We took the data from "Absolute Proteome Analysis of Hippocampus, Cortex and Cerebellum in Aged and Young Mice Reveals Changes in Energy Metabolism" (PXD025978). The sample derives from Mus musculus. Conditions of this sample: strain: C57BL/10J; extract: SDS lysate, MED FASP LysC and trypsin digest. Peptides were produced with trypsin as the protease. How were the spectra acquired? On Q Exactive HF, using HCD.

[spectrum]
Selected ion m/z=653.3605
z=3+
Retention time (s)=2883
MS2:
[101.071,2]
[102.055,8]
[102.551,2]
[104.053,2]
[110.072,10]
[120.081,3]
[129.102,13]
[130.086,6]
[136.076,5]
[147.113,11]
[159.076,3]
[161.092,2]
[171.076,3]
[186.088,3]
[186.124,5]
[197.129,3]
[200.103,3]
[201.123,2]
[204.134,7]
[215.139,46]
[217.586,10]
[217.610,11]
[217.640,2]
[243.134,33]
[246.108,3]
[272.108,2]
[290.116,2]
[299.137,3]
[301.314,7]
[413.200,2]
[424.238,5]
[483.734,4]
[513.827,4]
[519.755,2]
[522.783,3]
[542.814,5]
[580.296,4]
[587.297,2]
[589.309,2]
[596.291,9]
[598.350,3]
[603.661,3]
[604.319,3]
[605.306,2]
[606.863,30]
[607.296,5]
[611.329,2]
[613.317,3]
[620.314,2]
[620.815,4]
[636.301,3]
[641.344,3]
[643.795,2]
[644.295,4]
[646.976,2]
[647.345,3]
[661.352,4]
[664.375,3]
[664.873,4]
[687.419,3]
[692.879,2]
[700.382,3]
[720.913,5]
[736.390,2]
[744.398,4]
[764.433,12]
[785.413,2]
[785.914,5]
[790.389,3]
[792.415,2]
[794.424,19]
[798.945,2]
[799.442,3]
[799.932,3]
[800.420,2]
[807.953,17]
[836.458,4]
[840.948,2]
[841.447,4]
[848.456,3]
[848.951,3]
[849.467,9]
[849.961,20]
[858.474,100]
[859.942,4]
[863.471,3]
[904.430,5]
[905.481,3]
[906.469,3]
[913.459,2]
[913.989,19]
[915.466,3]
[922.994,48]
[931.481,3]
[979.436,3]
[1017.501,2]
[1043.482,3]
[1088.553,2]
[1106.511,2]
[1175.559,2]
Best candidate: IETSSLDGENRRILINK (confident)
PTMs: none
Monoisotopic mass: 1957.0593 Da
Share of listed intensity explained: 61%
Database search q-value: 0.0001
Observed mass: 1957.060 Da
Annotated peaks:
  102.055 immonium E
  129.102 y1-H2O
  130.086 y1-NH3
  147.113 y1
  201.123 SL internal
  215.139 a2
  243.134 b2
  413.200 b4-H2O
  513.827 y8^2
  598.350 y10-NH3^2
  606.863 y10^2
  613.317 b6-H2O
  664.375 y11^2
  664.873 y11^2 isotope
  720.913 y12^2
  736.390 b13^2
  764.433 y13^2
  798.945 y14-H2O^2
  799.442 y14-NH3^2
  807.953 y14^2
  840.948 b15-NH3^2
  841.447 b15-NH3^2 isotope
  849.467 b15^2
  849.961 y15-NH3^2
  858.474 y15^2
  906.469 b16^2
  913.989 y16-H2O^2
  922.994 y16^2
Probable co-eluting peptide: MSALNESLAQDK/2 at m/z 653.82, with b3 290.116, y6 661.352, y7 790.389, y8 904.430, y10 1088.553